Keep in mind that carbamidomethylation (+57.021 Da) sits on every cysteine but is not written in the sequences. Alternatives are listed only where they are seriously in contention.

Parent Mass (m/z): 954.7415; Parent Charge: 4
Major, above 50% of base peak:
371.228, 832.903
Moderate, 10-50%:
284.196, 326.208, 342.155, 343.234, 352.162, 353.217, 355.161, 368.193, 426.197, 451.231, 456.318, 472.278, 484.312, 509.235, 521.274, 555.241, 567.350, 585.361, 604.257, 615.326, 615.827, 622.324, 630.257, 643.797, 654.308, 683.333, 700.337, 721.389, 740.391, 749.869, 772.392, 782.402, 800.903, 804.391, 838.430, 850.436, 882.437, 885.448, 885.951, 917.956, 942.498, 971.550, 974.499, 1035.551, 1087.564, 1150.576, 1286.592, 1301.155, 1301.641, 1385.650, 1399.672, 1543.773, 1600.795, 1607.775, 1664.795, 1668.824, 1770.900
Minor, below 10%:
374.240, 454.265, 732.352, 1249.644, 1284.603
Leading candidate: SGIILTSSAQEKPQEAEVIAVGPGGM(ox)VDGKEVTM(ox)QVK - 0.98
Mods: oxidation on M26 and oxidation on M34
Formula: C162H275N43O58S2
Precursor error: +1.0 ppm
Intensity explained: 73%
Source protein: Co-chaperonin GroES (groS, C7GCT7)
Residues: 23-59
Peaks accounted for: 371.23 [b4]; 832.90 [y16++]; 804.39 [y15++]; 800.90 [y16-CH4SO++]; 484.31 [b5]; 343.23 [a4]; 882.44 [y17++]; 917.96 [y18++]; 850.44 [y7]; 885.95 [y18-CH4SO++]; 772.39 [y15-CH4SO++]; 1035.55 [y9]; 1664.80 [y16]; 456.32 [a5]; 1600.80 [y16-CH4SO]; 974.50 [y19++]; 585.36 [b6]; 355.16 [internal-PQE]; 622.32 [y5]; 426.20 [internal-PQEA]; 555.24 [internal-PQEAE]; 654.31 [internal-PQEAEV]; 971.55 [y9-CH4SO]; 1087.56 [b11]; 942.50 [y19-CH4SO++]; 1607.78 [y15]; 1150.58 [y10]; 721.39 [y6]; 885.45 [b17++]; 521.27 [y4]; 567.35 [b6-H2O]; 284.20 [internal-GII]; 353.22 [b4-H2O]; 1543.77 [y15-CH4SO]; 1301.16 [y25++]; 1770.90 [y34-H2O++]; 1249.64 [y11]; 374.24 [y3]

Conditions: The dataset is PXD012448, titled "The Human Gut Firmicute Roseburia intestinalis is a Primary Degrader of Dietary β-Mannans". The sample analysed here came from Roseburia intestinalis L1-82. The study asks how the gut Firmicute Roseburia intestinalis degrades dietary β-mannans. Cultures grown on YCFA with glucose or acetylated galactoglucomannan (AcGGM) as sole carbon source were compared by label-free proteomics of gel-fractionated proteins. Sample details: strain: L1-82; genome: PRJNA30005; medium: YCFA with 0.5% acetylated galactoglucomannan; time: mid-exponential phase. Proteins were proteolysed with trypsin. The instrument was Q Exactive, and the fragmentation method was HCD.